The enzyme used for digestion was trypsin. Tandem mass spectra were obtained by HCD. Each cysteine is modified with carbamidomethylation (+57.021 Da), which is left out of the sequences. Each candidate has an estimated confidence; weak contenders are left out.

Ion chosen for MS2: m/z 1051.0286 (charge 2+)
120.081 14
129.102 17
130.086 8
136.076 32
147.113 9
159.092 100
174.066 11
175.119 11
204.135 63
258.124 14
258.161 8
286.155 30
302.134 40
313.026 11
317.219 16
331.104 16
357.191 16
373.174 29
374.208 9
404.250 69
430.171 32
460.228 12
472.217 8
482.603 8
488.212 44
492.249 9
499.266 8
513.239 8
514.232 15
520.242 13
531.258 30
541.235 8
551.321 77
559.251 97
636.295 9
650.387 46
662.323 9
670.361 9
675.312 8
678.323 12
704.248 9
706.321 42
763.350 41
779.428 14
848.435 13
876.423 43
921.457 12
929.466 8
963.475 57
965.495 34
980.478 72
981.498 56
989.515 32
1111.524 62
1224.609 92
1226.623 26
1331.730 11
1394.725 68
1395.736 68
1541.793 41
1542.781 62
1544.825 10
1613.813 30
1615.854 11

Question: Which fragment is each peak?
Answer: 147.113 (y1) | 204.135 (y2) | 317.219 (y3) | 404.250 (y4) | 551.321 (y5) | 650.387 (y6) | 779.428 (y7) | 965.495 (y8) | 1395.736 (y12) | 1542.781 (y13) | 302.134 (b3) | 488.212 (b4) | 559.251 (b5) | 706.321 (b6) | 763.350 (b7) | 876.423 (b8) | 989.515 (b9) | 129.102 (y1-H2O) | 130.086 (y1-NH3) | 1331.730 (y12-CH4SO) | 541.235 (b5-H2O) | 531.258 (a5) | 678.323 (a6) | 848.435 (a8) | 258.124 (internal WA) | 258.161 (internal VW-CO) | 286.155 (internal VW) | 357.191 (internal VWA) | 374.208 (internal ILM(+15.99)) | 472.217 (internal DVWA) | 120.081 (Imm-F) | 159.092 (Imm-W)

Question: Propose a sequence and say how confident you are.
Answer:
  SDVWAFGILM(+15.99)WEVFSLGK [0.99]

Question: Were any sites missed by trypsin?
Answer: There are none.

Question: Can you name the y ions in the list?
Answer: y1, y2, y3, y4, y5, y6, y7, y8, y12 and y13.